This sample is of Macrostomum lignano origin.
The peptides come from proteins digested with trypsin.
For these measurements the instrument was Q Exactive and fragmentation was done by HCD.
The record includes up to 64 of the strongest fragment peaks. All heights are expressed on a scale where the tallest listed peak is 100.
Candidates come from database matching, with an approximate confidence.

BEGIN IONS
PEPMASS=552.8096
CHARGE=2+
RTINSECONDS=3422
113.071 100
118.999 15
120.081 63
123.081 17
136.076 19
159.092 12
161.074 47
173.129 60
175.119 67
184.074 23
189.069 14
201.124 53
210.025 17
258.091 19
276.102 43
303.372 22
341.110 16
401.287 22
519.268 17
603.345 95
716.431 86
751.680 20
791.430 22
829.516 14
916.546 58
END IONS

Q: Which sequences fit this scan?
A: GMSLLSDLIR [0.99]

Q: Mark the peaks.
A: 603.345 -> y5, 716.431 -> y6, 175.119 -> y1, 173.129 -> internal-SL-28, 916.546 -> y8, 201.124 -> internal-SL, 161.074 -> a2, 276.102 -> b3, 401.287 -> y3, 258.091 -> b3-18, 189.069 -> b2, 829.516 -> y7

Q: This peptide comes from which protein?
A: Glycerol-3-phosphate dehydrogenase [NAD(+)] (A0A1I8I8R0), residues 129 to 138; it is shared, with other genes numbering 1.

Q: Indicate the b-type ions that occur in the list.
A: b2 and b3.

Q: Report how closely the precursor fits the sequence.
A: The deviation from the calculated m/z of 552.8077 is +3.4 ppm.

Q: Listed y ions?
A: y1, y3, y5, y6, y7 and y8.